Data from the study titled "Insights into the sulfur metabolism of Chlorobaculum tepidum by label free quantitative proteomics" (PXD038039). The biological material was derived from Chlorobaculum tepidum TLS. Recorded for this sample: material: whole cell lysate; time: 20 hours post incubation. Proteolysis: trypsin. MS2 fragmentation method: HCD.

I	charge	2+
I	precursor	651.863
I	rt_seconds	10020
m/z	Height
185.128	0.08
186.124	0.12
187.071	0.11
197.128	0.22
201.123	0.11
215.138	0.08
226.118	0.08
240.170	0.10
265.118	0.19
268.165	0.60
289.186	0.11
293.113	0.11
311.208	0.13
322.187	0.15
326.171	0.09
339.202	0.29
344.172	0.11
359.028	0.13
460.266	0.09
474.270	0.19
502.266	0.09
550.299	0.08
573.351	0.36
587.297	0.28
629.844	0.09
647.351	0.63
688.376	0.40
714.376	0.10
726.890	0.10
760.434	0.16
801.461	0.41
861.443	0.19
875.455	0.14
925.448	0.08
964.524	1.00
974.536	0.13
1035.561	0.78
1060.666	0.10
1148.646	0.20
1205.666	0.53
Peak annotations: {"460.266": "y3 +VWR", "573.351": "y4 +I", "688.376": "y5 +D", "801.461": "y6 +L", "964.524": "y7 +Y", "1035.561": "y8 +A", "1148.646": "y9 +L", "1205.666": "y10 +G", "268.165": "b3 +PGL", "339.202": "b4 +A", "502.266": "b5 +Y", "344.172": "y2-NH3", "240.170": "a3", "311.208": "a4", "474.270": "a5", "185.128": "int. LA"}
Match: PGLAYLDIVWR (confident, 99%)
Modifications: none; Explained intensity: 60%; Bond coverage: 8 of 10; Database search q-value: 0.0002; Source protein: Delta-aminolevulinic acid dehydratase (hemB, Q8KCJ0); Protein positions: 254-264; Protein's organism: Chlorobaculum tepidum; Measured neutral mass: 1301.711 Da; Order taken from the database: V9-R11